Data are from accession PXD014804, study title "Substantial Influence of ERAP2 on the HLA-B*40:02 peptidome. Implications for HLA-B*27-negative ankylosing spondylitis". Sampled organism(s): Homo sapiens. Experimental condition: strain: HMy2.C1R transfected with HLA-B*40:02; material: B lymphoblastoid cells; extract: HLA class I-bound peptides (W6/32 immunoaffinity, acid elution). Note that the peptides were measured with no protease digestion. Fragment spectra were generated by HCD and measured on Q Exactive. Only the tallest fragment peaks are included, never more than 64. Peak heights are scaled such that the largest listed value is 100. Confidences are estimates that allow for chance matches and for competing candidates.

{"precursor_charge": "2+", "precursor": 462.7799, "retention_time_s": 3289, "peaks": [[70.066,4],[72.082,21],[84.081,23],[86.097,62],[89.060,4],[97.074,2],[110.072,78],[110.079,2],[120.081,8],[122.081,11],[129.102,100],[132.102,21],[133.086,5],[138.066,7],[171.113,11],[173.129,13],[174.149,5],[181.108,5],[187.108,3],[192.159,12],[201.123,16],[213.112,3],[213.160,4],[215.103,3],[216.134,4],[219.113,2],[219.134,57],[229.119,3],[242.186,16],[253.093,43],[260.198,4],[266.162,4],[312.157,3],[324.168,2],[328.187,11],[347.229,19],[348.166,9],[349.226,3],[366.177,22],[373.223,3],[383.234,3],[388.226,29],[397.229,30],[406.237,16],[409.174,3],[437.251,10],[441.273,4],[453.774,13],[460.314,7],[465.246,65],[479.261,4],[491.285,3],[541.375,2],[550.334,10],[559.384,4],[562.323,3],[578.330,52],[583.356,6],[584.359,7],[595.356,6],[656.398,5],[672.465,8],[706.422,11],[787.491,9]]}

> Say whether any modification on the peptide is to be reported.
No modification to report.

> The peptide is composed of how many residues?
Peptide length = 8 residues.

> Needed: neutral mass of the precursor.
923.545 Da, calculated as (m/z − 1.00728) × 2.

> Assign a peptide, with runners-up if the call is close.
HDLVIKSL
Conf.: 99%
Other contenders: none

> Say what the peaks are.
[(132.102, "y1 +L"), (219.134, "y2 +S"), (347.229, "y3 +K"), (460.314, "y4 +I"), (559.384, "y5 +V"), (672.465, "y6 +L"), (787.491, "y7 +D"), (253.093, "b2 +HD"), (366.177, "b3 +L"), (465.246, "b4 +V"), (578.330, "b5 +I"), (706.422, "b6 +K"), (397.229, "b7 2+ +S"), (201.123, "y2-H2O"), (541.375, "y5-H2O"), (348.166, "b3-H2O"), (388.226, "b7-H2O 2+"), (437.251, "a4"), (550.334, "a5"), (453.774, "prec-H2O 2+"), (213.160, "LV internal"), (216.134, "KS internal"), (229.119, "DL internal"), (242.186, "IK internal"), (328.187, "DLV internal"), (441.273, "DLVI internal"), (72.082, "immonium V"), (84.081, "immonium K-NH3"), (86.097, "immonium L/I"), (110.072, "immonium H")]

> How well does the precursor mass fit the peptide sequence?
With a calculated m/z of 462.7793, the error comes to +1.3 ppm.

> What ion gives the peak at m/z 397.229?
m/z: 397.229 | Ion: b7 2+ | Description: the first 7 residues (HDLVIKS), charge 2+